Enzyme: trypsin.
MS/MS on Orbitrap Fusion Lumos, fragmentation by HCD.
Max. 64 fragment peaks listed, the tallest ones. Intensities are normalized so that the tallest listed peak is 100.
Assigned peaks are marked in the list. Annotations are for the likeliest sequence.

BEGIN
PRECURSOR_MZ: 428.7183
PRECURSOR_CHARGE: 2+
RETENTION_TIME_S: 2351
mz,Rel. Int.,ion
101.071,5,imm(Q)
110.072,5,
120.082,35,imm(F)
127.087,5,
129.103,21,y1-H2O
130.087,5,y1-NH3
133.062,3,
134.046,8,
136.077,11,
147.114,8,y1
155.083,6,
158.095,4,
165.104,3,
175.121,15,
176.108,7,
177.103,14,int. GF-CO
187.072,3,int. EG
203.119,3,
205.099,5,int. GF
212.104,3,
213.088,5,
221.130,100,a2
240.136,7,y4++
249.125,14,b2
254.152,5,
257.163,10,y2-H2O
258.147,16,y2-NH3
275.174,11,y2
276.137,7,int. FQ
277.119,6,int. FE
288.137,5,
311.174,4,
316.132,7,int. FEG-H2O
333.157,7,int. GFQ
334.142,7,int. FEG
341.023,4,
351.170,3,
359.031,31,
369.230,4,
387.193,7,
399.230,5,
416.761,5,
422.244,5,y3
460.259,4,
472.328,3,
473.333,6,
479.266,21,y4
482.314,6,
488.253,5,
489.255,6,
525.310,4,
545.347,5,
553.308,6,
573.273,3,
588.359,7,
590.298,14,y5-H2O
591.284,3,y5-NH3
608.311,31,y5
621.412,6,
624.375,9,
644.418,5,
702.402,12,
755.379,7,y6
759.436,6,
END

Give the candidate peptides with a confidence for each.
TFEGFQK
Conf.: 99%

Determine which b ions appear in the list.
b2.

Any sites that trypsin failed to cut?
The peptide contains none.